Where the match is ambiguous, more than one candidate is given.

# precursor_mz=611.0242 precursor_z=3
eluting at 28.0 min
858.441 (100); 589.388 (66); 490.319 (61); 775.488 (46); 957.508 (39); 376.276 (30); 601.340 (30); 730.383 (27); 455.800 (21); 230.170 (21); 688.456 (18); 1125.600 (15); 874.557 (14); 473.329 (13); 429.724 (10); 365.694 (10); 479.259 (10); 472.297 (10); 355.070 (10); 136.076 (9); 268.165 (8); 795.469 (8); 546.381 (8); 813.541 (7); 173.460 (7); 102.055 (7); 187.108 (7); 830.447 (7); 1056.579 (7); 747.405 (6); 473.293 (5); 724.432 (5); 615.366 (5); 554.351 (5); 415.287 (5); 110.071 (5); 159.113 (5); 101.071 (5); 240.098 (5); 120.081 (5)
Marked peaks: 376.276: y1 +K(+229.16) | 490.319: y2 +N | 589.388: y3 +V | 688.456: y4 +V | 775.488: y5 +S | 874.557: y6 +V | 472.297: b2 +(+229.16)-EL | 601.340: b3 +E | 730.383: b4 +E | 858.441: b5 +Q | 957.508: b6 +V | 1056.579: b7 +V | 473.293: y2-17 | 1125.600: b8-18 | 830.447: a5 | 159.113: internal-VS-28 | 187.108: internal-VS | 101.071: Imm-Q | 102.055: Imm-E | 230.170: intact tag
Sequence: (+229.16)-ELEEQVVSVVNK(+229.16)
Posterior probability: 99%
Mods: a TMT 6/10/11-plex tag on the N-terminus and a TMT 6/10/11-plex tag on K12
Intensity explained: 76%
Cleavages seen: 10 of 11
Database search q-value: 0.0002
From protein: Trafficking protein particle complex subunit 8 (TRAPPC8, Q9Y2L5)
Taxon: Homo sapiens
Residues the ladder does not order: E1-L2

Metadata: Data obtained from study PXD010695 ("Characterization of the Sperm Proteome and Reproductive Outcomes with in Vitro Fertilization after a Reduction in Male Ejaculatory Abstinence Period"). Sample species: Homo sapiens. Sperm proteins digested with trypsin; label-free LC-MS/MS proteomics and analysis of lysine modifications (trimethyl, butyryl, propionyl, malonyl). Digestion was done with trypsin. Recorded with HCD fragmentation (instrument: Orbitrap Fusion).